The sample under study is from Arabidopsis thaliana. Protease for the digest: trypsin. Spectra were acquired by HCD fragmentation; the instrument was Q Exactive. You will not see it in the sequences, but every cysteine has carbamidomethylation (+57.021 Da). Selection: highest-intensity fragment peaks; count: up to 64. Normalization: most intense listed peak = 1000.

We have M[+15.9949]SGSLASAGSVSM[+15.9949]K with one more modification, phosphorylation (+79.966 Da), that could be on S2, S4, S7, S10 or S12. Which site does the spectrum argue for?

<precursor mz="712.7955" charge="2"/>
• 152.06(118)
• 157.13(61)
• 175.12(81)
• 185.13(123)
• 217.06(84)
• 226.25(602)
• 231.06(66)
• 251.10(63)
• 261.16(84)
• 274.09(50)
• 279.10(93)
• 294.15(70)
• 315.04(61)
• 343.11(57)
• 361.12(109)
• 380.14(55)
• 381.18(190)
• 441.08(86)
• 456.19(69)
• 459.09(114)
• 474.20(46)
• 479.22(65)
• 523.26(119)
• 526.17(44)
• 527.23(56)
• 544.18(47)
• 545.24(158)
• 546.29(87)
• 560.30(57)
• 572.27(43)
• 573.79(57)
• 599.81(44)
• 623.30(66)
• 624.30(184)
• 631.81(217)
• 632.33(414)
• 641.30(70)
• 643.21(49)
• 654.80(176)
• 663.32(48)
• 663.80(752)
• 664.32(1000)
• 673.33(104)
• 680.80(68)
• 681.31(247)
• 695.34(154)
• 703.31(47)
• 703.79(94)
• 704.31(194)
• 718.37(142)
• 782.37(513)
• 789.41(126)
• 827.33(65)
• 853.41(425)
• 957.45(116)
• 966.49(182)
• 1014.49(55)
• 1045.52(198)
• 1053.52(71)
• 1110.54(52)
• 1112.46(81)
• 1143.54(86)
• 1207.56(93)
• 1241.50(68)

It sits on S2: M[+15.9949]S[+79.9663]GSLASAGSVSM[+15.9949]K. Ion(s) b2+ at 315.04, y11+ at 1053.52 and y12+ at 1110.54: match for S2, no match for S4. Ion evidence (y8+ at 782.37, y9+ at 853.41 and y10+ at 966.49) fits S2, not S7. Putting the modification on S2 matches y6+ at 624.30, y8+ at 782.37 and y9+ at 853.41; putting it on S10 does not.

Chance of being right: 99%
Ion assignments:
m/z 217.06: b2-H3PO4+
m/z 274.09: b3-H3PO4+
m/z 294.15: y2+
m/z 315.04: b2+
m/z 361.12: b4-H3PO4+
m/z 381.18: y3+
m/z 441.08: b4-H2O+
m/z 459.09: b4+
m/z 474.20: b5-H3PO4+
m/z 545.24: b6-H3PO4+
m/z 560.30: y6-CH4SO+
m/z 624.30: y6+
m/z 643.21: b6+
m/z 663.80: p-H3PO4++
m/z 680.80: p-CH4SO++
m/z 695.34: y7+
m/z 703.31: b8-H3PO4+
m/z 703.79: p-H2O++
m/z 718.37: y8-CH4SO+
m/z 782.37: y8+
m/z 789.41: y9-CH4SO+
m/z 853.41: y9+
m/z 966.49: y10+
m/z 1053.52: y11+
m/z 1110.54: y12+